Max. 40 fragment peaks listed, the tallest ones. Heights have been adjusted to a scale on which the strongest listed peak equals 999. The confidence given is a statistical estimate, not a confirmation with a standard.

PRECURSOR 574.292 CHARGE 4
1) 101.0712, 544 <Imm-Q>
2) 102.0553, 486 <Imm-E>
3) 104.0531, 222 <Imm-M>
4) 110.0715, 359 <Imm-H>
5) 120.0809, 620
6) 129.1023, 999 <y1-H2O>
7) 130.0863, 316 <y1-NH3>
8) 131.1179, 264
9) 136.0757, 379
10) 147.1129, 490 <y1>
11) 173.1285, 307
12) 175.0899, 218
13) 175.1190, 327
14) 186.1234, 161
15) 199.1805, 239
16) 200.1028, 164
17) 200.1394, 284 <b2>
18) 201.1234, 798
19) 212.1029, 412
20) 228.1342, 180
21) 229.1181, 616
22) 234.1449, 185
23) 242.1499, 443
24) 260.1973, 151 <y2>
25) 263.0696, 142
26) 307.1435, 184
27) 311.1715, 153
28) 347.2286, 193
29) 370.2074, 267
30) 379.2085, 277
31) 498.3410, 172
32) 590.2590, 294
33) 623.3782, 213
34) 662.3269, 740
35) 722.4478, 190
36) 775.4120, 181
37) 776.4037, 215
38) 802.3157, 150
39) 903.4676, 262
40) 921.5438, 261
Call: AKM(+15.99)DAEQDPNVQVDHLNLLK
Confidence: 60%
Also possible: other (prob. 40%)
Precursor neutral mass: 2293.139 Da

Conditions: Sample species: Homo sapiens. Protease: trypsin. Fragmentation: HCD.